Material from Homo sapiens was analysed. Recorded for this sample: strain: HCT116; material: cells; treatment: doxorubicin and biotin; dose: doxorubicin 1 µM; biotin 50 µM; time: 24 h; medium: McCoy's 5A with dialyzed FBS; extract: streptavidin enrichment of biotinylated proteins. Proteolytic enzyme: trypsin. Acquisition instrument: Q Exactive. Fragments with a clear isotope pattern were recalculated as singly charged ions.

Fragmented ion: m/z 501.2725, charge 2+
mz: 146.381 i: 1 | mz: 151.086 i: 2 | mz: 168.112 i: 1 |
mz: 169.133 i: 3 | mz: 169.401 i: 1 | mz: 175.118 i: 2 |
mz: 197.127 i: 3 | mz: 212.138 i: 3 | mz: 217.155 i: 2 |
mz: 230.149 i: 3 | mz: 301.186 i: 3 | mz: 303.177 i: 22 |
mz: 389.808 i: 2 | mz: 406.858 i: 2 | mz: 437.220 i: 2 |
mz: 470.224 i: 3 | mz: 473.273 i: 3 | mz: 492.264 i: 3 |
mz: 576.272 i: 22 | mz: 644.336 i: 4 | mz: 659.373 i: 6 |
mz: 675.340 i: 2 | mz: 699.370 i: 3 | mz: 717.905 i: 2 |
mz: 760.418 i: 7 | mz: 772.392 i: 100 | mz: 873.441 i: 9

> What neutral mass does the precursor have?
1000.530 Da, where the mass equals 2 times (m/z − 1.00728).

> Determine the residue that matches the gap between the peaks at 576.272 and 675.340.
Observed 99.068, residue mass 99.068, matched to valine (V).

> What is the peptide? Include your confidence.
KTPVASDQR 99%

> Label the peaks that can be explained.
y7 = 772.392, y5 = 576.272, y2 = 303.177, y8 = 873.441, parent-H2O²⁺ = 492.264, PV-CO internal = 169.133, b2 = 230.149, PV internal = 197.127, b2-H2O = 212.138, PVASD internal = 470.224, b7 = 699.370, y8²⁺ = 437.220, y6 = 675.340, y1 = 175.118

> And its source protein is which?
Proliferation marker protein Ki-67 (MKI67, P46013), residues 587 to 595.

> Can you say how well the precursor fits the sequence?
Taking 501.2724 as the calculated m/z, the error equals +0.3 ppm.